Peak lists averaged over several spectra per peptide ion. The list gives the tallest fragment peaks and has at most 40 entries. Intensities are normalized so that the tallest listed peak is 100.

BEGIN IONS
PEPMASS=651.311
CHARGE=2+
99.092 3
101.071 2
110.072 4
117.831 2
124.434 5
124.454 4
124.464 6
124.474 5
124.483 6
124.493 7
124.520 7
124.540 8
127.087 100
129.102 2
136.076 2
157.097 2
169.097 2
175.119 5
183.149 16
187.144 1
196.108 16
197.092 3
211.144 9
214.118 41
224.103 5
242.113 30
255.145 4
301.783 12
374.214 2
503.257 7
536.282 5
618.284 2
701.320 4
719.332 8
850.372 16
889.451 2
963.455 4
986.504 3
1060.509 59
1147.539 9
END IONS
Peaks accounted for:
175.119 → y1 +R
374.214 → y3 +QA
503.257 → y4 +E
618.284 → y5 +D
719.332 → y6 +T
850.372 → y7 +M
963.455 → y8 +I
1060.509 → y9 +P
1147.539 → y10 +S
242.113 → b2 +(+57.02)-PS
701.320 → y6-H2O
224.103 → b2-H2O
127.087 → a1
214.118 → a2
183.149 → internal PI-CO
211.144 → internal PI
101.071 → imm. Q
Top hit: (+57.02)-PSPIMTDEQAR
Posterior probability: 0.99
Cleavages seen: 9 of 10
Protein match: Chaperone SurA (surA, P0ABZ6)
Species: Escherichia coli
Order not shown by the fragments: Q9-A10

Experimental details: Organism: Escherichia coli. Fragmentation | HCD.